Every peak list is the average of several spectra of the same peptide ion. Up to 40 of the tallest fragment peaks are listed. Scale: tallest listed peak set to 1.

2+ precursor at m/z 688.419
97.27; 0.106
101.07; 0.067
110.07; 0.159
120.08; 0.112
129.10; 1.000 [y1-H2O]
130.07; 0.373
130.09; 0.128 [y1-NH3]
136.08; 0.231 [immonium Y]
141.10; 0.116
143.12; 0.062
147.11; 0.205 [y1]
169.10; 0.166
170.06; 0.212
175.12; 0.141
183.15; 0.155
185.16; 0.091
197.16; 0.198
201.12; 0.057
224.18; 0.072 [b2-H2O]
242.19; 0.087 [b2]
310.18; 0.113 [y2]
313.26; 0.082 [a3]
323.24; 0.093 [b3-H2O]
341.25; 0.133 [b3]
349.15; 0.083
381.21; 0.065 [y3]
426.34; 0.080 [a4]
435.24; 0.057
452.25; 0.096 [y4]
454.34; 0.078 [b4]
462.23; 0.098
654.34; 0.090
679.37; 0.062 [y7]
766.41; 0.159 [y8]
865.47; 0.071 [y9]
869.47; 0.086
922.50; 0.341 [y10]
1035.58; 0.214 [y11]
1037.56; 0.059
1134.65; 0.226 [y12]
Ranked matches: {"KIVLGVSGGIAAYK": 0.99}
Formula: C64H110N16O17; Monoisotopic mass: 1374.8235 Da; Explained intensity: 59%; Bond coverage: 10 of 13; Organism: Escherichia coli; Residues the ladder does not order: K1-I2, G8-I10

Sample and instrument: The sample derives from Escherichia coli. Fragmentation method: HCD.